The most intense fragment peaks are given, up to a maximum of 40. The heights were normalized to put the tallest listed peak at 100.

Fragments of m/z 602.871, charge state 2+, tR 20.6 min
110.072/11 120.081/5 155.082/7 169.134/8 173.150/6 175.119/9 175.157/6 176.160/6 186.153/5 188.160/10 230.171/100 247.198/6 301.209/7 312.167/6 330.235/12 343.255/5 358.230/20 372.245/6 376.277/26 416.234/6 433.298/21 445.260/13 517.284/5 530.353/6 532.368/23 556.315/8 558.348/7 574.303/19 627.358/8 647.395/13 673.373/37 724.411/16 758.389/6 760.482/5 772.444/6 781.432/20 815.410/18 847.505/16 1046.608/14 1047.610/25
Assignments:
ion	m/z
cleaved tag	230.17
a1+	330.24
b1+	358.23
y1+	376.28
y2+	433.30
b2+	445.26
a3+	530.35
y3+	532.37
b3+	558.35
y4+	647.40
b4+	673.37
y5+	760.48
b5+	772.44
y6+	847.51
Proposed sequence: [+229.1629]-QSIDVGK[+229.1629]
Match confidence: 99%
Alternative assignments: -
Modifications: a TMT 6/10/11-plex tag on the N-terminus and a TMT 6/10/11-plex tag on K7
Molecular formula: C47[13C]8H95N11[15N]2O16
Share of listed intensity explained: 55%
Bonds covered: 6 of 6
Protein match: Adrenodoxin, mitochondrial (FDX1, P10109)
Precursor neutral mass: 1203.727 Da
Order taken from the database: none

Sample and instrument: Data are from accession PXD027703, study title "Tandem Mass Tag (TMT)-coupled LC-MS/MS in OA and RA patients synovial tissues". The material is from Homo sapiens. Experimental condition: run type: fraction series; material: synovial tissue; mixed groups: rheumatoid arthritis pools and osteoarthritis pools; extract: high pH reversed-phase peptide fraction. Digestion protease: trypsin. Fragment spectra were generated by HCD and measured on Q Exactive.